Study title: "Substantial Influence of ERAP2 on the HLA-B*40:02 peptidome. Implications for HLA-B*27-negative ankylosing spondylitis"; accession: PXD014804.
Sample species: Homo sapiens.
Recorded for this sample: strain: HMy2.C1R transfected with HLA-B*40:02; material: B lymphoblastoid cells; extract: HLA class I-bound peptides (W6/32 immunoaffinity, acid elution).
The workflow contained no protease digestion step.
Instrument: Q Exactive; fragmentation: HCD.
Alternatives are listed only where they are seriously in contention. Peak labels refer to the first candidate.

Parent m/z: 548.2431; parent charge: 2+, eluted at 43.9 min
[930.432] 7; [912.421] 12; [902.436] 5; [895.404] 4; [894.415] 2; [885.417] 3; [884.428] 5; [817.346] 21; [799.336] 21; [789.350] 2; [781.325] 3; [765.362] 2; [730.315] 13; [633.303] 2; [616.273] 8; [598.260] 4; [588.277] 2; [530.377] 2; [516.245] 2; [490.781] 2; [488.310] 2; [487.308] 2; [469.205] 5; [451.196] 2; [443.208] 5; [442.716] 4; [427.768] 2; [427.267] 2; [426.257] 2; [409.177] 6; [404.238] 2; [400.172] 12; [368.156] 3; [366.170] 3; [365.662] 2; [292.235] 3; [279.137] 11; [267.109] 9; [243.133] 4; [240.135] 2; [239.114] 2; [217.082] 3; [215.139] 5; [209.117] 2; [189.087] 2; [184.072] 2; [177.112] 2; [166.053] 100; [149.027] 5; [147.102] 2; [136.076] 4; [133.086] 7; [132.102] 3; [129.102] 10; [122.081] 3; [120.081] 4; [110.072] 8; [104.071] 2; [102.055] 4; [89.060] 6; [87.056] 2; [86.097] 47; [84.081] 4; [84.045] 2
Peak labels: 166.053 (y1), 86.097 (immonium L/I), 799.336 (b7-H2O), 817.346 (b7), 730.315 (b6), 400.172 (b7-H2O++), 912.421 (b8-H2O), 279.137 (y2), 267.109 (b2), 110.072 (immonium H), 616.273 (b5), 930.432 (b8), 409.177 (b7++), 215.139 (y2-CH4SO), 902.436 (a8), 469.205 (b4), 120.081 (immonium F), 102.055 (immonium E), 598.260 (b5-H2O), 368.156 (b3), 366.170 (y3), 516.245 (parent-CH4SO++), 87.056 (immonium N), 84.045 (immonium E-H2O), 894.415 (y8-CH4SO), 365.662 (b6++), 239.114 (a2), 588.277 (a5), 789.350 (a7), 451.196 (b4-H2O)
First choice: HETTFNSIM(ox)
Assignment confidence: 0.99
Mods: oxidation on M9
Chemical formula: C46H70N12O17S
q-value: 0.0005